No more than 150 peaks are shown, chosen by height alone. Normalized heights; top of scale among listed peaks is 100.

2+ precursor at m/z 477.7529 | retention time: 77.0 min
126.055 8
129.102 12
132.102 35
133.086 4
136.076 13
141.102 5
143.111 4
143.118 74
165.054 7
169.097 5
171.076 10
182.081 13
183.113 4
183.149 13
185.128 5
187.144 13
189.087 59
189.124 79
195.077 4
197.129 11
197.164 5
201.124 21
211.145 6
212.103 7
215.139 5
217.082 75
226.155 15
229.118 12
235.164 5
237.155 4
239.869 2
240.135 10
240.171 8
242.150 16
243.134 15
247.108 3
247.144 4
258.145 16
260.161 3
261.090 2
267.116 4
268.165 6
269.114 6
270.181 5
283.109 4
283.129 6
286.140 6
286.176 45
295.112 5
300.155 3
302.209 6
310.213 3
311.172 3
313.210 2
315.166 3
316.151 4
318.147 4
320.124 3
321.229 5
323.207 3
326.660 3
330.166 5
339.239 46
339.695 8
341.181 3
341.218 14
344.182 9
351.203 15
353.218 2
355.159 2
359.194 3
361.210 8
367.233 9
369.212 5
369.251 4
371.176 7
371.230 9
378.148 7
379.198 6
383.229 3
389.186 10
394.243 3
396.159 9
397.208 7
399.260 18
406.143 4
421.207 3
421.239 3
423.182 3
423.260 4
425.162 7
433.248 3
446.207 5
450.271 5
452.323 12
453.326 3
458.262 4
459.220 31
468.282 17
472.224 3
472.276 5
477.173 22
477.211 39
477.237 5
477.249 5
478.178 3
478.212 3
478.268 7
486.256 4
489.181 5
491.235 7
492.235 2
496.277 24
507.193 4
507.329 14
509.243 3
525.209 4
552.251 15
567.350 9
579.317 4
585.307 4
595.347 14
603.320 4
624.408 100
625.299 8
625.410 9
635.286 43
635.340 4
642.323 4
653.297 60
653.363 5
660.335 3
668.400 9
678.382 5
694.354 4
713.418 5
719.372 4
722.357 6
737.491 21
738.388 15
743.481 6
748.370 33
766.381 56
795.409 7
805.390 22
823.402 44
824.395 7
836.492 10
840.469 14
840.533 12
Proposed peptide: KEMYTLGI (99%)
Formula: C43H71N9O13S | Share of listed intensity explained: 28% | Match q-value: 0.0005 | Species: Homo sapiens
Assigned peaks: 132.102: y1, 136.076: Y immonium, 189.124: y2, 240.135: b2-18, 258.145: b2, 302.209: y3, 318.147: b5-18^2, 371.176: b3-18, 378.148: int. MYT-18, 389.186: b3, 396.159: int. MYT, 509.243: int. MYTL, 552.251: b4, 625.299: a5, 635.286: b5-18, 653.297: b5, 738.388: a6, 748.370: b6-18, 766.381: b6, 795.409: a7, 805.390: b7-18, 823.402: b7
Further peaks fit a co-eluting peptide: SEIPKLPAV, 2+, precursor 477.29. Ions: 217.082: b2, 286.176: y3, 330.166: b3, 399.260: y4, 624.408: y6, 668.400: b6, 737.491: y7, 836.492: b8

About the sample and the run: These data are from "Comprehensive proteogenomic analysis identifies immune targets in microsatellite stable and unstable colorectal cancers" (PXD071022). Organism of origin: Homo sapiens. Experimental condition: material: primary tumor tissue (large intestine); clinical group: mucinous adenocarcinoma; extract: HLA class I peptides (W6/32 immunoprecipitation). Protease treatment was omitted before the peptides were measured. Spectra were acquired on Orbitrap Ascend.